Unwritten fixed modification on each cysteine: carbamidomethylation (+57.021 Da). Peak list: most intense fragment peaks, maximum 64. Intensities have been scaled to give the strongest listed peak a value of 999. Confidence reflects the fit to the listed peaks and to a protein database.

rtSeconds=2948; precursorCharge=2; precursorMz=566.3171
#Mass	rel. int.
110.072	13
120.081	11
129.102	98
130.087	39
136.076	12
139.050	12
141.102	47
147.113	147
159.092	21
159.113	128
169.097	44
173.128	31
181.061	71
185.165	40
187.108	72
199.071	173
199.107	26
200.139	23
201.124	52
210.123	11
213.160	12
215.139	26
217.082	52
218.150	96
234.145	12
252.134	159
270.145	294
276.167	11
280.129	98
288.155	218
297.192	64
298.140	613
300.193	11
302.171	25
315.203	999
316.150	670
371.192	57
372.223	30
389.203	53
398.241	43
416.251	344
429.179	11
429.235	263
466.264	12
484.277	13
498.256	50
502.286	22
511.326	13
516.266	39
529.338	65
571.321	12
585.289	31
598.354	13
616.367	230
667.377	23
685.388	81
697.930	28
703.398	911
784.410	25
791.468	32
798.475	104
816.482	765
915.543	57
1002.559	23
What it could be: {"(ac)-SSVLSSLTPAK": "99%"}
PTMs: acetylation on the N-terminus; Molecular formula: C49H86N12O18; Calculated mass: 1130.6183 Da; Mass error: +1.2 ppm; Explained intensity: 92%; Source protein: Metastasis-associated protein MTA1 (MTA1, Q13330); Protein positions: 557-567; Residues the ladder does not order: S1-S2
Ions assigned:
ion	m/z
y1	147.113
y2	218.150
y3	315.203
y4	416.251
y5	529.338
y6	616.367
y7	703.398
y8	816.482
y9	915.543
b2	217.082
b3	316.150
b4	429.235
b5	516.266
y1-H2O	129.102
y1-NH3	130.087
y2-H2O	200.139
y2-NH3	201.124
y3-H2O	297.192
y4-H2O	398.241
y5-H2O	511.326
y6-H2O	598.354
y7-H2O	685.388
y8-H2O	798.475
b2-H2O	199.071
b3-H2O	298.140
b5-H2O	498.256
b6-H2O	585.289
a3	288.155
int(PA-CO)	141.102
int(SV-CO)	159.113
int(PA)	169.097
int(VL-CO)	185.165
int(SV)	187.108
int(TP)	199.107
int(VL)	213.160
int(LT)	215.139
int(TPA-H2O)	252.134
int(TPA)	270.145
int(SVL)	300.193
int(SLT)	302.171
int(SSLT)	389.203

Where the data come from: Derived from Homo sapiens. Fragment ions were generated by HCD.